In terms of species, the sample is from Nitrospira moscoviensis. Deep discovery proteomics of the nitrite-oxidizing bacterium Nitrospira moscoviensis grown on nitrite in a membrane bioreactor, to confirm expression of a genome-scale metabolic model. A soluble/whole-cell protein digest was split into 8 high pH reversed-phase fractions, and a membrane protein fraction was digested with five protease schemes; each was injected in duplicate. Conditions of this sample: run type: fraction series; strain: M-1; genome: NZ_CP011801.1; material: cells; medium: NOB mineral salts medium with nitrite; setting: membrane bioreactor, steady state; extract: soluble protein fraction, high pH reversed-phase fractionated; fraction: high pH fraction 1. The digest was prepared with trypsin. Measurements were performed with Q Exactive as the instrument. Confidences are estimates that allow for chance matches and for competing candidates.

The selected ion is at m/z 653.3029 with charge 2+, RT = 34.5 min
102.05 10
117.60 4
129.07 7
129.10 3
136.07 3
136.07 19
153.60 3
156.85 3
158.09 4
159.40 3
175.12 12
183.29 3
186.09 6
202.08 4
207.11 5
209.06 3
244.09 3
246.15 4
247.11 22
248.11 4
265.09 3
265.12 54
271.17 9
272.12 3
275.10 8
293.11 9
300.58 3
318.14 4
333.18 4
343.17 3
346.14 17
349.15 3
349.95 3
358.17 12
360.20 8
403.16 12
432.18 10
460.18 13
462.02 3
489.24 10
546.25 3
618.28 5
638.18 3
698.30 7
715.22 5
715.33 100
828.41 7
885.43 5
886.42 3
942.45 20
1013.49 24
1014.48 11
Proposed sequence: EYAGGLPEENAR
Confidence in the match: 0.99
Monoisotopic mass: 1304.5997 Da; Mass error: -6.5 ppm; Share of listed intensity explained: 75%; Stretches of unproven order: E1-Y2
Peak identities: 175.12 = y1, 246.15 = y2, 360.20 = y3, 489.24 = y4, 618.28 = y5, 715.33 = y6, 358.17 = y6++, 828.41 = y7, 885.43 = y8, 942.45 = y9, 1013.49 = y10, 293.11 = b2, 158.09 = y1-NH3, 343.17 = y3-NH3, 698.30 = y6-NH3, 275.10 = b2-H2O, 346.14 = b3-H2O, 403.16 = b4-H2O, 460.18 = b5-H2O, 102.05 = a1, 265.12 = a2, 129.07 = internal AG, 186.09 = internal NA, 244.09 = internal EN, 349.15 = internal YAGG, 136.07 = immonium Y